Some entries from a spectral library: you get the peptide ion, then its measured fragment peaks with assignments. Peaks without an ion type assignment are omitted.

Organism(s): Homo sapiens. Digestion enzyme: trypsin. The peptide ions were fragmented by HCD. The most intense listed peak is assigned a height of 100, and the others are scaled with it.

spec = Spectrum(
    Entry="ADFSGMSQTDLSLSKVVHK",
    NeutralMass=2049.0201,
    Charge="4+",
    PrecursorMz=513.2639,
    msms={110.072: (15, "imm H"), 120.081: (100, "imm F"), 129.102: (19, "y1-18"), 130.086: (9, "y1-17"), 145.061: (5, "SG internal"), 147.113: (16, "y1"), 159.077: (27, "a2"), 161.074: (7, "GM-28 internal"), 173.129: (6, "LS-28 internal"), 187.072: (31, "b2"), 189.070: (5, "GM internal"), 198.088: (7, "SQ-18 internal"), 201.124: (13, "LS internal"), 207.113: (22, "FS-28 internal"), 216.098: (19, "SQ internal"), 216.132: (4, "SK internal"), 217.083: (12, "TD internal"), 229.119: (4, "DL internal"), 235.108: (44, "FS internal"), 237.135: (7, "VH internal"), 258.091: (4, "SGM-18 internal"), 263.103: (8, "DF internal"), 266.161: (19, "y2-18"), 274.120: (12, "FSG-18 internal"), 276.101: (7, "SGM internal"), 284.172: (30, "y2"), 292.129: (10, "FSG internal"), 334.140: (6, "b3"), 383.240: (16, "y3"), 440.274: (6, "y8-18^2"), 449.280: (14, "y8^2"), 450.196: (5, "a5"), 460.187: (12, "b5-18"), 478.193: (16, "b5"), 482.309: (16, "y4"), 496.819: (8, "y9-18^2"), 497.314: (5, "y9-17^2"), 505.822: (24, "y9^2"), 554.332: (7, "y10-18^2"), 563.336: (28, "y10^2"), 591.224: (6, "b6-18"), 604.854: (19, "y11-18^2"), 609.233: (12, "b6"), 610.405: (10, "y5"), 613.859: (62, "y11^2"), 668.883: (9, "y12-18^2"), 669.378: (26, "y12-17^2"), 677.887: (7, "y12^2"), 679.426: (7, "y6-18"), 697.436: (33, "y6"), 712.399: (24, "y13-18^2"), 721.404: (24, "y13^2"), 786.925: (5, "y14^2"), 806.433: (10, "y15-18^2"), 810.519: (17, "y7"), 815.437: (10, "y15^2"), 849.946: (9, "y16-18^2"), 850.446: (10, "y16-17^2"), 858.949: (8, "y16^2"), 879.542: (5, "y8-18"), 897.552: (33, "y8"), 1010.633: (10, "y9"), 1125.665: (7, "y10"), 1226.709: (7, "y11")}
)
Match probability: 0.99

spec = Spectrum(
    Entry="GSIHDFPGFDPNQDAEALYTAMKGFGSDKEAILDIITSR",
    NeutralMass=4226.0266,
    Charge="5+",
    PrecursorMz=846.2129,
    msms={101.072: (9, "imm Q"), 102.055: (11, "imm E"), 110.072: (41, "imm H"), 120.081: (99, "imm F"), 136.076: (56, "imm Y"), 155.082: (15, "PG internal"), 157.134: (12, "AL-28 internal"), 159.076: (9, "DA-28 internal"), 173.093: (12, "TA internal"), 173.128: (10, "SI-28 internal"), 175.119: (21, "y1"), 184.108: (11, "PN-28 internal"), 185.093: (8, "DP-28 internal"), 185.128: (8, "AL internal"), 187.071: (12, "DA internal"), 201.087: (30, "AE internal"), 201.123: (10, "SI internal"), 212.103: (59, "PN internal"), 213.087: (8, "DP internal"), 243.109: (9, "NQ internal"), 244.093: (9, "QD internal"), 253.093: (32, "HD internal"), 260.143: (7, "MK internal"), 262.151: (7, "y2"), 263.103: (12, "DF internal"), 272.124: (20, "AEA internal"), 316.115: (14, "DAE internal"), 340.162: (20, "PNQ internal"), 363.199: (22, "y3"), 366.178: (8, "IHD internal"), 367.209: (11, "a4"), 387.152: (17, "DAEA internal"), 395.203: (23, "b4"), 400.160: (11, "HDF internal"), 406.190: (8, "b8^2"), 417.177: (51, "DFPG internal"), 455.188: (28, "DPNQ internal"), 476.284: (26, "y4"), 492.223: (9, "b5-18"), 510.231: (65, "b5"), 526.224: (8, "PNQDA internal"), 589.367: (74, "y5"), 629.306: (31, "a6"), 629.874: (8, "y11^2"), 639.290: (21, "b6-18"), 657.299: (100, "b6"), 704.395: (73, "y6"), 811.371: (35, "b8"), 817.478: (91, "y7"), 861.461: (25, "y16^2"), 925.505: (17, "y17^2"), 958.436: (21, "b9"), 991.027: (13, "y18^2"), 991.529: (19, "y18^2 M+1"), 1001.599: (54, "y9"), 1026.550: (16, "y19^2"), 1055.458: (7, "b10-18"), 1073.469: (67, "b10"), 1077.070: (20, "y20^2"), 1077.570: (30, "y20^2 M+1"), 1130.644: (26, "y10"), 1158.602: (29, "y21^2"), 1215.143: (12, "y22^2"), 1250.670: (9, "y23^2"), 1258.735: (10, "y11"), 1350.691: (7, "y25^2"), 1721.904: (9, "y16")}
)
Match probability: 0.99